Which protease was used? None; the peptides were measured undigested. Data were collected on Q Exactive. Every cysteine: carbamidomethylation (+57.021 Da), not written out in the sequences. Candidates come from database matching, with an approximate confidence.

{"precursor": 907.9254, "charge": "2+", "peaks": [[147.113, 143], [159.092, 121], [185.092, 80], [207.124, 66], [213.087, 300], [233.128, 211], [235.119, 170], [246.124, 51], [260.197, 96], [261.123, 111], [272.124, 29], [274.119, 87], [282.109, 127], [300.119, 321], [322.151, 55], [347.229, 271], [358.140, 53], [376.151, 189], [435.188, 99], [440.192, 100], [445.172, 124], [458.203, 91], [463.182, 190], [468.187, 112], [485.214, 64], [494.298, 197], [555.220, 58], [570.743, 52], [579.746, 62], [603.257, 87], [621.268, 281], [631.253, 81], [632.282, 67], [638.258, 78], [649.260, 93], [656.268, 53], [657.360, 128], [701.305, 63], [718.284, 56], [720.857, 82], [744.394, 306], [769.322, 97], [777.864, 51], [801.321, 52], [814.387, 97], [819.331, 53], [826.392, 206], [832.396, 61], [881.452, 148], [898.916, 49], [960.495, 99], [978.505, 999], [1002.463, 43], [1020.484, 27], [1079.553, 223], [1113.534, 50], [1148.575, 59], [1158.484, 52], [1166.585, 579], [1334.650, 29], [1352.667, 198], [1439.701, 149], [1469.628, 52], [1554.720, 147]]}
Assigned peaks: y1 (147.113), immonium W (159.092), int(PD-CO) (185.092), int(PH-CO) (207.124), int(PD) (213.087), a2 (233.128), int(PH) (235.119), int(SW-CO) (246.124), y2 (260.197), b2 (261.123), int(SW) (274.119), int(PDS-H2O) (282.109), int(PDS) (300.119), int(PHS) (322.151), y3 (347.229), b3-H2O (358.140), b3 (376.151), a4 (435.188), b4-H2O (445.172), b4 (463.182), int(PHSY) (485.214), y4 (494.298), b10-H2O²⁺ (570.743), b10²⁺ (579.746), a5 (621.268), b5-H2O (631.253), int(PHSYF) (632.282), b5 (649.260), y5 (657.360), b6-H2O (718.284), y6 (744.394), b13-H2O²⁺ (769.322), y13²⁺ (777.864), b7-H2O (819.331), y14²⁺ (826.392), y7 (881.452), p-H2O²⁺ (898.916), y8-H2O (960.495), y8 (978.505), y9 (1079.553), y10-H2O (1148.575), b10 (1158.484), y10 (1166.585), y11-H2O (1334.650), y11 (1352.667), y12 (1439.701), y13 (1554.720)
Interpretation: YPDSWSTPHSYFSLK - 99%
PTMs: none | Calculated mass: 1813.8312 Da | Mass error: +2.8 ppm | Backbone bonds with an ion: 14 of 14 | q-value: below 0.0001 | Protein match: Interleukin-12 subunit beta (Il12b, P43432) | Species: Mus musculus | Precursor neutral mass: 1813.836 Da